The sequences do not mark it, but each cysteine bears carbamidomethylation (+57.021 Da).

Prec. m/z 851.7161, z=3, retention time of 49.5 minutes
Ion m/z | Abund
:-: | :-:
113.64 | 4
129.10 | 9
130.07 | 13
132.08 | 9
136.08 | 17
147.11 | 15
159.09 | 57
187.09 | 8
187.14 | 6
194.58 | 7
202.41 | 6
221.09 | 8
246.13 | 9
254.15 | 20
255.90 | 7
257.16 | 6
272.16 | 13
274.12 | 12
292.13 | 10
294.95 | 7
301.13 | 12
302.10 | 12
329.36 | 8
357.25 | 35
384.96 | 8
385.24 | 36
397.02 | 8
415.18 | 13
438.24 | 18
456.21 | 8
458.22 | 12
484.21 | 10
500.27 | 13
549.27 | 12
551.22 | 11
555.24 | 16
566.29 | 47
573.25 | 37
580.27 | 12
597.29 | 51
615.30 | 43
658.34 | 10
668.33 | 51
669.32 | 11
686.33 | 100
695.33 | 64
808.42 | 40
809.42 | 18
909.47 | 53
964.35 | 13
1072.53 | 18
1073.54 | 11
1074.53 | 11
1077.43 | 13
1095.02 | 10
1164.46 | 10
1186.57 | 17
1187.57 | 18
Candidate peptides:
1. YGMQNSGNEISWNYTLEQYQK (high, 90%)
Elemental formula: C112H161N29O38S
Bond coverage: 9 of 20
Protein match: Glutamyl aminopeptidase (ENPEP, Q07075)
Measured neutral mass: 2552.126 Da
Order not shown by the fragments: Y1-G2, M3-W12, Y19-Q20
Peaks accounted for: y(1)-H2O at 129.10, imm Y at 136.08, y(1) at 147.11, imm W at 159.09, b(2) at 221.09, y(2)-H2O at 257.16, y(3) at 438.24, y(4)-NH3 at 549.27, internal SWNY at 551.22, y(4) at 566.29, y(5) at 695.33, y(6) at 808.42, y(7) at 909.47, b(9)-NH3 at 964.35, y(8) at 1072.53, b(10)-NH3 at 1077.43, b(11)-NH3 at 1164.46, y(9) at 1186.57, y(9) iso1 at 1187.57

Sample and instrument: Sample: Homo sapiens. Proteins were cut into peptides with trypsin. Fragmented by HCD.